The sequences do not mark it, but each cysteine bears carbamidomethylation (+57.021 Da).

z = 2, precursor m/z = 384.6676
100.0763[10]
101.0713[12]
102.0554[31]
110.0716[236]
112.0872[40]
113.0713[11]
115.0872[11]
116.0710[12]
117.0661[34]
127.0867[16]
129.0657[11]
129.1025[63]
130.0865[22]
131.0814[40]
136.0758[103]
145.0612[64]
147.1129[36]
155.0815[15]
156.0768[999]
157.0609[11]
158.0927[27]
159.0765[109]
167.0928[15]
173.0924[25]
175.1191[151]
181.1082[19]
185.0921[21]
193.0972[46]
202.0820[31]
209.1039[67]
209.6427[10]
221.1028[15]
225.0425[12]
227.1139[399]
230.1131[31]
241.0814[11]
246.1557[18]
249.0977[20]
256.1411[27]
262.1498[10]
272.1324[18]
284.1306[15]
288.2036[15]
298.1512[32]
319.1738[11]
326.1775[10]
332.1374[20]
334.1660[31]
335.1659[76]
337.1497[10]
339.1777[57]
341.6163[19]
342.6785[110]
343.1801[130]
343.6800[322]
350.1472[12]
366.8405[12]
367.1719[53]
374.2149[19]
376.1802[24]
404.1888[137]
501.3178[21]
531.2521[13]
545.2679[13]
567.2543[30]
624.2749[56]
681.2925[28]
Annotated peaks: y1 +R (175.1191) | y4 +GGD (404.1888) | y5 +Y (567.2543) | y5++ (284.1306) | y6 +G (624.2749) | y7 +G (681.2925) | b2 +SG (145.0612) | b3 +G (202.0820) | y1-NH3 (158.0927) | y2-H2O (272.1324) | a2 (117.0661) | Imm-R-NH3 (112.0872) | Imm-Y (136.0758)
Candidates:
* SGGYGGDR (prob. 99%)
Calculated mass: 767.3198 Da
Bond coverage: 5 of 7
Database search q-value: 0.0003
Protein's organism: Homo sapiens
Precursor neutral mass: 767.321 Da
Residues the ladder does not order: G5-D7

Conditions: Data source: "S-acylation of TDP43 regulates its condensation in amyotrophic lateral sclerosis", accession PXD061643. Organism: Homo sapiens. Recorded for this sample: strain: SH-SY5Y; material: cells; genotype: TurboID-TDP43 wild type; extract: streptavidin pull-down. The proteins underwent trypsin digestion. Instrument = Q Exactive; fragmentation = HCD.